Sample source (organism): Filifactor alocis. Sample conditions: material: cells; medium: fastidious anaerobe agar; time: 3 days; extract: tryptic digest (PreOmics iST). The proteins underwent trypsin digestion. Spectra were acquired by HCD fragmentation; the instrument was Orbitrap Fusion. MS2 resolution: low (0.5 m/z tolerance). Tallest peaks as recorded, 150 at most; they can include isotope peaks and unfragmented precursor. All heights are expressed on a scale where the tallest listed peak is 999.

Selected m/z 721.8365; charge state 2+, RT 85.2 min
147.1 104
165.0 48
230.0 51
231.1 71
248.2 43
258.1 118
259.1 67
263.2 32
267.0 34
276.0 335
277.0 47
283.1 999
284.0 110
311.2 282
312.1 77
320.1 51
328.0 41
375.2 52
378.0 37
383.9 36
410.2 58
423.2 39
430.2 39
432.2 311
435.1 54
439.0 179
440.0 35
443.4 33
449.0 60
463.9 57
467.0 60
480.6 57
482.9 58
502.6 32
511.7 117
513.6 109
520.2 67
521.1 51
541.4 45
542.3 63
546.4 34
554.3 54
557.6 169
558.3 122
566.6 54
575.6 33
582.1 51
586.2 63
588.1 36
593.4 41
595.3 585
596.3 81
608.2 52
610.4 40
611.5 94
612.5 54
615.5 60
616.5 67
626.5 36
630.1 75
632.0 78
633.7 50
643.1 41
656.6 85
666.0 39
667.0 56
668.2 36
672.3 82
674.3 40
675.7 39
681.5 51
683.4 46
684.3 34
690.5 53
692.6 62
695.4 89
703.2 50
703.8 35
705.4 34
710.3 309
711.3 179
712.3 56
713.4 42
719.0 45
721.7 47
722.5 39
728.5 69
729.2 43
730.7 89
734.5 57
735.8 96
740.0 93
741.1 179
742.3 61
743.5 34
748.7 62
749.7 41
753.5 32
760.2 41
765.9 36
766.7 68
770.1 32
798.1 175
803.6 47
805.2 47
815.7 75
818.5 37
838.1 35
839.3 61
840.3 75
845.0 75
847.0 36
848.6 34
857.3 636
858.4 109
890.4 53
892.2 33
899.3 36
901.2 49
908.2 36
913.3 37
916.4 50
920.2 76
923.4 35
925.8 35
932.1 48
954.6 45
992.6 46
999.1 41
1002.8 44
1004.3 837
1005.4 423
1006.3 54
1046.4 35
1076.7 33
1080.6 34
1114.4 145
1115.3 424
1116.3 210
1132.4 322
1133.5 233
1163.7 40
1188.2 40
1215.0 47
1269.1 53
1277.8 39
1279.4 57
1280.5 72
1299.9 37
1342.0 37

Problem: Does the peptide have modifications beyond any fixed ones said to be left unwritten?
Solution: None.

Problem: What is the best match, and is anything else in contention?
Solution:
1) YFQFFDYGVEK - 99%

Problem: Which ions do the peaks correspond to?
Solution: 147.1 (y1), 276.0 (y2), 375.2 (y3), 432.2 (y4), 595.3 (y5), 710.3 (y6), 857.3 (y7), 1004.3 (y8), 1132.4 (y9), 311.2 (b2), 439.0 (b3), 586.2 (b4), 258.1 (y2-H2O), 839.3 (y7-H2O), 1114.4 (y9-H2O), 283.1 (a2), 440.0 (b3 M+1), 596.3 (y5 M+1), 711.3 (y6 M+1), 858.4 (y7 M+1), 1005.4 (y8 M+1), 1133.5 (y9 M+1)

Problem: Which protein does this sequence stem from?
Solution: Serine hydroxymethyltransferase (glyA, D6GS73), residues 131 to 141.

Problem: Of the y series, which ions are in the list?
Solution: y1, y2, y3, y4, y5, y6, y7, y8 and y9.

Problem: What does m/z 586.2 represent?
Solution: m/z 586.2 is identified as b4, representing the first 4 residues (YFQF), charge 1+.